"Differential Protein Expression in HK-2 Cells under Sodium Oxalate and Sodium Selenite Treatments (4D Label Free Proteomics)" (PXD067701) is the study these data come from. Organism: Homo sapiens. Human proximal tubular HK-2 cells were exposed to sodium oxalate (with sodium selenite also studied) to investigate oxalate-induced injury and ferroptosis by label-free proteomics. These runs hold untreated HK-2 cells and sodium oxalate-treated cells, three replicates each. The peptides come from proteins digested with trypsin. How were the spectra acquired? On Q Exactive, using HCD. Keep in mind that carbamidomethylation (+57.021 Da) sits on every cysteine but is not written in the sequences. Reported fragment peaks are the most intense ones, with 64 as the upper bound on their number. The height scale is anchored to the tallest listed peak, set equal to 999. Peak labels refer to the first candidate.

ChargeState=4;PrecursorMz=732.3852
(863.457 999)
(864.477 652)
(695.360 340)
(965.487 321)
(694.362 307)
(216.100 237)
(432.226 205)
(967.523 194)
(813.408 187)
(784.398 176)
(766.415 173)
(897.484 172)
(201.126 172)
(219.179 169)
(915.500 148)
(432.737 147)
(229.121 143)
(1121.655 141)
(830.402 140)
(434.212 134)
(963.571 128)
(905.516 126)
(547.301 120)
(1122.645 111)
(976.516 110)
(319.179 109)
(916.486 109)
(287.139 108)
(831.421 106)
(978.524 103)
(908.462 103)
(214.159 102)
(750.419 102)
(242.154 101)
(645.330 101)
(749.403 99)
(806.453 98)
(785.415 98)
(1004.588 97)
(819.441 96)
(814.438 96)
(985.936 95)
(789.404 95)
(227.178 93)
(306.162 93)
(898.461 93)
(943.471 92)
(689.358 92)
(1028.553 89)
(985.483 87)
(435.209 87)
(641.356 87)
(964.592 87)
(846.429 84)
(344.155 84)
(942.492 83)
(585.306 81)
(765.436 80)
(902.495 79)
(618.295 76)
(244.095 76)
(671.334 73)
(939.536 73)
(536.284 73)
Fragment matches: 306.162 y2; 435.209 y3; 695.360 y5; 863.457 y7; 432.226 y7^2+; 976.516 y8; 689.358 y18^3+; 242.154 b2; 846.429 y7-NH3; 618.295 b5-NH3; 789.404 b14-NH3^2+; 214.159 a2
Best candidate: QLYTELLQEHGPQGLNELPAFIEMR 90%
Modifications: none; Precursor error: +14.4 ppm; Bonds covered: 7 of 24; Protein: Cohesin subunit SA-3 (STAG3, Q9UJ98); Location: 934-958; Neutral mass: 2925.512 Da; Order not fixed by the main ion series: Q1-L2, Y3-L7, Q8-E17, P19-A20, F21-I22, M24-R25